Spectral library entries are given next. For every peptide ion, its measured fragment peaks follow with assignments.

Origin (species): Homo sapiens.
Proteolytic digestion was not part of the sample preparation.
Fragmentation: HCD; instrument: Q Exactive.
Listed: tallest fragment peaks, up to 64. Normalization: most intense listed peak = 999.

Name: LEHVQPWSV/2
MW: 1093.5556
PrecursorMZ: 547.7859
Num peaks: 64
84.045 69 imm. E-H2O
84.081 162
86.097 661 imm. L/I
87.045 129
89.060 999
99.045 660
101.071 75 imm. Q
102.055 70 imm. E
103.039 57
110.072 84 imm. H
117.055 134
118.086 214 y1+
120.081 411
122.081 64
129.102 169
130.065 250
131.070 155
132.102 331
133.086 931
136.076 58
147.102 275
149.081 108
159.092 103 imm. W
159.113 110
161.081 117
173.129 51
177.112 265
187.108 47 y2-H2O+
201.123 73
203.128 91
205.120 328 y2+
215.139 72 a2+
219.133 160
219.150 96
221.138 256
233.149 63
243.134 68 b2+
256.145 79
263.105 48
284.139 166
293.196 50
347.188 52
365.194 58 HVQ internal
371.228 64
376.700 66
380.193 117 b3+
424.215 81
431.731 96
479.261 119 b4+
488.251 71 y4+
489.249 76 b8++
513.289 65
607.320 331 b5+
615.300 105
704.373 48 b6+
705.408 58
762.376 68
847.425 119
852.483 98
862.449 48
877.391 156
890.453 113 b7+
946.411 55
964.424 76
How sure: 99%

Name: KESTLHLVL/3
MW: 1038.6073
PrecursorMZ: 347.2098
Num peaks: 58
74.061 13 imm. T
81.070 29
84.045 11 imm. E-H2O
84.081 75 imm. K-NH3
86.097 999 imm. L/I
89.060 57
102.092 20
104.071 72
110.072 223 imm. H
120.081 48
122.081 12
123.117 107
129.102 64
132.102 251 y1+
133.086 67
135.044 20
137.060 38
143.094 66
145.049 13
171.126 18
173.092 15 b3++
177.112 19
181.086 67
184.133 21
190.124 15
193.138 13
201.087 39
202.107 74
212.164 14
216.123 11
225.112 33
240.134 11 b2-H2O+
243.149 13
245.150 17
251.151 19 LH internal
261.497 14 y7+++
276.497 10
284.186 19
302.195 12
331.175 141
334.689 41
340.174 45 b6-NH3++
391.231 58
396.717 16 b7-NH3++
405.229 223 b7++
440.766 52
454.763 33 b8++
485.287 13
541.292 16
552.311 13
559.309 116 b5+
651.377 11
678.355 14 b6-H2O+
679.346 15 b6-NH3+
681.352 11
685.388 10
696.367 235 b6+
809.451 41 b7+
How sure: 99%